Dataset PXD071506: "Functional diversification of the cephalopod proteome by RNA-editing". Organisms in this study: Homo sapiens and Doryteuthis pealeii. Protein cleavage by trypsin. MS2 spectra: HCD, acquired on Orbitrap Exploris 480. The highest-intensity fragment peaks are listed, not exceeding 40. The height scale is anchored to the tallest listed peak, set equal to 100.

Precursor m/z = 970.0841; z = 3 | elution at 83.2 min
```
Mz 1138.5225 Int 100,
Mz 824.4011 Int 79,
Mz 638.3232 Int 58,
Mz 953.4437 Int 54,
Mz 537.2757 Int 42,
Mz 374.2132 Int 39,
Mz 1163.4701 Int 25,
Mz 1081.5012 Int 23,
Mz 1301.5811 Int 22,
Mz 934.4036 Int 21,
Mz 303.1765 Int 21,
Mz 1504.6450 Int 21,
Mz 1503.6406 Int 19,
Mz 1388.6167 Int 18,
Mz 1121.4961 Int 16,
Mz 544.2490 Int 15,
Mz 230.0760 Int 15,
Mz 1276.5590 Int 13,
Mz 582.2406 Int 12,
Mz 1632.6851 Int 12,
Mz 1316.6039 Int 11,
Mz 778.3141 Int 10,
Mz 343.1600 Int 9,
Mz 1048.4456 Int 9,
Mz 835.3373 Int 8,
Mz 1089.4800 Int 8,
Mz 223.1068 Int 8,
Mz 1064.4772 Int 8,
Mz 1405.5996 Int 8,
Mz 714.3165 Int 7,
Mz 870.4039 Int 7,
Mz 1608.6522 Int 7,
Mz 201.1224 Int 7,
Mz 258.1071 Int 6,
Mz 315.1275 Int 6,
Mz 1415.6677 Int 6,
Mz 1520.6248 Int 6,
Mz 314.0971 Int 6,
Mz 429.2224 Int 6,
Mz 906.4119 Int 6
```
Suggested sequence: KNWDSM[Oxidation]GVNDLEDSYGQEWTYAQR [very high]
Calculated monoisotopic mass: 2907.2406 Da | Mass error: -3.5 ppm | Bond coverage: 19 of 23 | From protein: Sodium/potassium-transporting ATPase subunit alpha (A4LAB2) | Position in protein: 893-916 | Neutral mass: 2907.230 Da | Order taken from the database: K1-W3, S5-M6, Q23-R24
Fragment matches: 303.1765 = y2 | 374.2132 = y3 | 537.2757 = y4 | 638.3232 = y5 | 824.4011 = y6 | 953.4437 = y7 | 1081.5012 = y8 | 1138.5225 = y9 | 1301.5811 = y10 | 1388.6167 = y11 | 1503.6406 = y12 | 1632.6851 = y13 | 429.2224 = b3 | 544.2490 = b4 | 778.3141 = b6 | 835.3373 = b7 | 934.4036 = b8 | 1048.4456 = b9 | 1163.4701 = b10 | 582.2406 = b10++ | 1276.5590 = b11 | 1405.5996 = b12 | 1520.6248 = b13 | 1064.4772 = y8-NH3 | 1121.4961 = y9-NH3 | 714.3165 = b6-CH4SO | 870.4039 = b8-CH4SO | 906.4119 = a8 | 230.0760 = ND internal | 258.1071 = QE internal | 315.1275 = GQE internal | 343.1600 = NDL internal | 1504.6450 = y12 M+1